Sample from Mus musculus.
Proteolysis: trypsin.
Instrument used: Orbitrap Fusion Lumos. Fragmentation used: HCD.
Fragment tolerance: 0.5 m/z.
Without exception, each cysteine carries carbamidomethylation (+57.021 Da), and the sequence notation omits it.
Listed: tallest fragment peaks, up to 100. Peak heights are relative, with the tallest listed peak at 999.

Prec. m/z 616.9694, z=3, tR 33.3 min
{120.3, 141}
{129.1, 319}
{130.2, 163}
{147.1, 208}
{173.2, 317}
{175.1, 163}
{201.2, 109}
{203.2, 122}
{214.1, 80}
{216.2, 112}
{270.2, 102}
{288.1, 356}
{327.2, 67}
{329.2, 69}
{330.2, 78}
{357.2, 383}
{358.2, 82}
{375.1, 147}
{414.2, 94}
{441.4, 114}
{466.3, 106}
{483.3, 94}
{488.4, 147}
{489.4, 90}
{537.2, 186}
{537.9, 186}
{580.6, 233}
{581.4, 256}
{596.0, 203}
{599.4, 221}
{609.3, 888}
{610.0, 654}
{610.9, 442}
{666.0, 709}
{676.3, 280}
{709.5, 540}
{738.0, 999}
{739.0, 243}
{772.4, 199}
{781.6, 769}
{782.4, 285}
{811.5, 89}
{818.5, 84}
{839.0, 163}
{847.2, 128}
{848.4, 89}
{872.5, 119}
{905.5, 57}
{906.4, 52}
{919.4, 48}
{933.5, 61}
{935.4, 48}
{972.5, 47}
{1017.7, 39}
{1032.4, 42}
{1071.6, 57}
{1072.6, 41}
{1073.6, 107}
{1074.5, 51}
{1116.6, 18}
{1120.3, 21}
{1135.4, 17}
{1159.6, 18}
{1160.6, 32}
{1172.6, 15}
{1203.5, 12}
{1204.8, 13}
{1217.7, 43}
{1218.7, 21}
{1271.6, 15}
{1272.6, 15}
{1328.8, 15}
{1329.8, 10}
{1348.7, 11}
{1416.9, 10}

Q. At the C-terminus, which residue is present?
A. That is lysine (K).

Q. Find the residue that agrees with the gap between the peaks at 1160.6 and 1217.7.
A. Here the gap is 57.1, a match for glycine (G) with its residue mass of 57.0.

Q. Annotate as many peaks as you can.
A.
y1-H2O 129.1
y1 147.1
b2 173.2
b3-H2O 270.2
b3 288.1
b4-H2O 357.2
b4-H2O M+1 358.2
b4 375.1
b5-H2O 414.2
y10++ 537.2
y12++ 609.3
y13++ 666.0
y14++ 709.5
y15++ 738.0
y16++ 781.6
y7 818.5
y17++ 839.0
y8-NH3 872.5
y10 1073.6
y10 M+1 1074.5
y11 1160.6
y12 1217.7
y12 M+1 1218.7

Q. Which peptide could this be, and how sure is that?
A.
1) DGDSGSLGSPSASRESLVK, 0.99

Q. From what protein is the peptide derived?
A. Sphingomyelin phosphodiesterase 3 (Smpd3, Q9JJY3), residues 284 to 302.

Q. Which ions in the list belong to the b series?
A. b2, b3 and b4.